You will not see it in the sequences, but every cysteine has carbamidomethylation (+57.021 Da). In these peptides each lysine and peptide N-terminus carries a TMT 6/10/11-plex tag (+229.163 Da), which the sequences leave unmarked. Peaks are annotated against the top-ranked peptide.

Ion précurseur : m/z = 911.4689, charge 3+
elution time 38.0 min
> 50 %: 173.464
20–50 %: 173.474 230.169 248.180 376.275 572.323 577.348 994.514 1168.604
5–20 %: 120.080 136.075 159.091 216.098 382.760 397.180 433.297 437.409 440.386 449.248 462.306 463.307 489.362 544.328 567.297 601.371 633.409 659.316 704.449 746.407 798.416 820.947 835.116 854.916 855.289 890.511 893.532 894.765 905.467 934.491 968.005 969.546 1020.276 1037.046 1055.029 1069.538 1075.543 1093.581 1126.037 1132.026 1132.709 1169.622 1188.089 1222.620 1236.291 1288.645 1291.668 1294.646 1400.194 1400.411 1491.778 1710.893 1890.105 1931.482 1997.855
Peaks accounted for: 376.275 = y1; 1168.604 = b10; 230.169 = whole tag; 572.323 = b4; 994.514 = y8; 577.348 = y4; 968.005 = y17(2+); 159.091 = imm W; 1069.538 = b9; 433.297 = y2; 1093.581 = y9; 798.416 = b6; 544.328 = a4; 1222.620 = y10; 905.467 = parent-H2O(3+)
Best match: GEGVPEVGDVWGVEVGCSLGSGK (90%)
Modified residues: only the fixed ones; Molecular formula: C113[13C]8H192N28[15N]2O39S; Calculated mass: 2731.3893 Da; Explained intensity: 30%; Bond coverage: 10 of 22; Source protein: Putative curved DNA-binding protein (CTHT_0023380, G0S4S7); Location: 233-255; Species: Chaetomium thermophilum

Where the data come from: The sample was taken from Thermochaetoides thermophila. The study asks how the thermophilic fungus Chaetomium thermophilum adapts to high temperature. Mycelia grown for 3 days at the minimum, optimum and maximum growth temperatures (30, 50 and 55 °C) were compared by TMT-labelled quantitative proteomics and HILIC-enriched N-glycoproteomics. The sample: strain: CGMCC 3.17990; material: mycelium; medium: CCM medium; time: 3 days growth; temperature: 30, 50 and 55 °C mixed in one TMT set; fraction: 14. The proteins had been digested by trypsin. The instrument was Q Exactive Plus, and the fragmentation method was HCD.